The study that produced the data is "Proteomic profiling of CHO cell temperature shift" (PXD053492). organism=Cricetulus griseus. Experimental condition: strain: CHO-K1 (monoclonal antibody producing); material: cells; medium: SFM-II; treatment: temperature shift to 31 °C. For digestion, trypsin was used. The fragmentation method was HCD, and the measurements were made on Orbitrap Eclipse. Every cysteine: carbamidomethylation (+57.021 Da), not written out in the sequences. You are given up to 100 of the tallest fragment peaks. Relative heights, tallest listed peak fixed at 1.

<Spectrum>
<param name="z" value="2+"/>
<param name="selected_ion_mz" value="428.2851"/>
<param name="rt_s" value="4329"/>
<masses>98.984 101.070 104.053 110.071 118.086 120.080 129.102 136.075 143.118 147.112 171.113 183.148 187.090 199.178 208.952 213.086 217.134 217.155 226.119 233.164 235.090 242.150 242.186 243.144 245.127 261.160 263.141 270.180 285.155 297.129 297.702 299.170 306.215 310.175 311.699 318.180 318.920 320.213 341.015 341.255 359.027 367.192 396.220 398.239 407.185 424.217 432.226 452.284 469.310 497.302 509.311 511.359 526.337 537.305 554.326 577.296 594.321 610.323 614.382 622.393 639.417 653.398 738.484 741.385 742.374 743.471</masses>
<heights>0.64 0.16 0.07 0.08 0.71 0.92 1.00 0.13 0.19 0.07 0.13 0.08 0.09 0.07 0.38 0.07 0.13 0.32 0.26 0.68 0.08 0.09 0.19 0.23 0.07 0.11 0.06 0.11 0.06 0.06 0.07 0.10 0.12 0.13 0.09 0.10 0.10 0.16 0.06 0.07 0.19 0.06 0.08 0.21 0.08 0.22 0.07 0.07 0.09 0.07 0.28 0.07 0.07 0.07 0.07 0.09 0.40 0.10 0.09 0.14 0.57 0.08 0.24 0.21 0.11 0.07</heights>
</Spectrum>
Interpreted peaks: [(118.086, "y(1)"), (639.417, "b(6)"), (217.155, "y(2)"), (738.484, "b(7)"), (398.239, "int(VGLQ)"), (242.186, "b(2)"), (320.213, "b(6)++"), (101.070, "imm. Q"), (622.393, "b(6)-NH3"), (270.180, "int(VGL)"), (299.170, "int(GLQ)"), (311.699, "b(6)-NH3++"), (614.382, "y(6)"), (341.255, "b(3)"), (511.359, "b(5)")]
Proposed sequence: LKVGLQVV - fairly confident, 95%
Theoretical neutral mass: 854.5589 Da | Intensity explained: 27% | Bond coverage: 5 of 7 | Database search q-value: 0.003 | Stretches of unproven order: L1-K2, G4-L5